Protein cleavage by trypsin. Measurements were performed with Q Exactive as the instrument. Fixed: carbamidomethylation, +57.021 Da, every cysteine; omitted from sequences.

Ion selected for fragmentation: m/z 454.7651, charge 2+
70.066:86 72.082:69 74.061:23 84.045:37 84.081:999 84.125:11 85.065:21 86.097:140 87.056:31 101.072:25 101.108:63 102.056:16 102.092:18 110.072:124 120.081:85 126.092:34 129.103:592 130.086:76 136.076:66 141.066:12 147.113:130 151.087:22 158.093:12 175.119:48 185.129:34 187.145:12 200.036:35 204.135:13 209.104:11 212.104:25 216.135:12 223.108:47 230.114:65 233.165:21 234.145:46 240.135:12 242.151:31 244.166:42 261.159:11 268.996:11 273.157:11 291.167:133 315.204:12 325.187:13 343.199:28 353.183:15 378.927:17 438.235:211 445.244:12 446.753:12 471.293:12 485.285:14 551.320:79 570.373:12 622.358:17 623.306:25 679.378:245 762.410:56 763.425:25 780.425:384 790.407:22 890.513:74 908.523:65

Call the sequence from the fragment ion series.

Taking the precursor at m/z 454.7651 with its charge of 2+, we get a neutral mass of 907.516 Da.

In the y series, reading runs from the C-terminus and begins at water plus a proton (19.018):
y1 147.113: +128.095 = K
y2 234.145: +87.032 = S
y3 291.167: +57.022 = G
y4 438.235: +147.068 = F
y5 551.320: +113.085 = L/I
y6 622.358: +71.038 = A
y7 679.378: +57.020 = G
y8 780.425: +101.047 = T
MH+ - last y ion: 128.10 = K

b series from the N-terminal end, starting value H+ (1.007):
b 471.293: +470.286 = an unassigned stretch
b 762.410: +291.117 = a gap, perhaps Q + Y
Beyond the last b ion, up to the whole peptide (MH+, less water): 128.10 = K

We match the spectrum to KTGALFGSK, calculated mass 907.513 Da. The masses do not tell L from I, so that choice is not read from the ladders.

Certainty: almost certain
Fragment matches: immonium T = 74.061, immonium K-NH3 = 84.081, immonium L/I = 86.097, a1 = 101.108, immonium F = 120.081, y1-H2O = 129.103, y1-NH3 = 130.086, y1 = 147.113, internal TGA-H2O = 212.104, y2-H2O = 216.135, internal TGA = 230.114, y2 = 234.145, internal GAL = 242.151, y3-H2O = 273.157, y3 = 291.167, internal TGAL = 343.199, y4 = 438.235, b5 = 471.293, y5 = 551.320, y6 = 622.358, y7 = 679.378, b8 = 762.410, y8 = 780.425, p = 908.523